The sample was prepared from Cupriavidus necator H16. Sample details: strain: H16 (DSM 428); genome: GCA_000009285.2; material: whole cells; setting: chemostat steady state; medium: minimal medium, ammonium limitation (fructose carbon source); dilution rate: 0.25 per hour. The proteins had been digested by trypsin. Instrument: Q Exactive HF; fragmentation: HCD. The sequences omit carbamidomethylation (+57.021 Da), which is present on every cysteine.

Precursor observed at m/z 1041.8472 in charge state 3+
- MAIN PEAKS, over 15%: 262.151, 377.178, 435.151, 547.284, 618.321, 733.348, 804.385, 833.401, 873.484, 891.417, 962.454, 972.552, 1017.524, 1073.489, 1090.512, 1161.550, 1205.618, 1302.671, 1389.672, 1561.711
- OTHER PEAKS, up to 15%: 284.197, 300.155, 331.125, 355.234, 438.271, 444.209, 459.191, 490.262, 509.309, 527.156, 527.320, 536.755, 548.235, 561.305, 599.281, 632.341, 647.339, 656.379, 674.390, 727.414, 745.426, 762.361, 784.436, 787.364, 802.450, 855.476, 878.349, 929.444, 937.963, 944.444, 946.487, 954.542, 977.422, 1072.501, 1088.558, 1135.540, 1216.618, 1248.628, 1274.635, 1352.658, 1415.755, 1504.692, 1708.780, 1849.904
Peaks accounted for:
262.151: y2 +SR
377.178: y3 +D
490.262: y4 +L
547.284: y5 +G
618.321: y6 +A
733.348: y7 +D
804.385: y8 +A
891.417: y9 +S
962.454: y10 +A
1090.512: y11 +Q
1161.550: y12 +A
1274.635: y13 +L
1389.672: y14 +D
1504.692: y15 +D
1561.711: y16 +G
1708.780: y17 +F
284.197: b3 +LGI
355.234: b4 +A
527.320: b6 +TA
674.390: b7 +F
745.426: b8 +A
802.450: b9 +G
873.484: b10 +A
972.552: b11 +V
1302.671: b14 +SQD
1415.755: b15 +L
1849.904: b19
787.364: y8-NH3
944.444: y10-H2O
1072.501: y11-H2O
1073.489: y11-NH3
536.755: y11-H2O++
438.271: b5-H2O
509.309: b6-H2O
656.379: b7-H2O
727.414: b8-H2O
784.436: b9-H2O
855.476: b10-H2O
954.542: b11-H2O
300.155: int DLA
331.125: int SQD
435.151: int FGDD
444.209: int SQDL
Assignment: LGIATAFAGAVSQDLFGDDLAQASADAGLDSR
Certainty: 99%
Modified residues: none
Precursor mass error: +1.3 ppm
Bonds covered: 25 of 31
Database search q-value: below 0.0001
Source protein: Carbohydrate kinase (frcK, Q0K134)
Residues: 44-75
Organism: Cupriavidus necator
Stretches of unproven order: L1-I3, T5-A6, S12-D14, S31-R32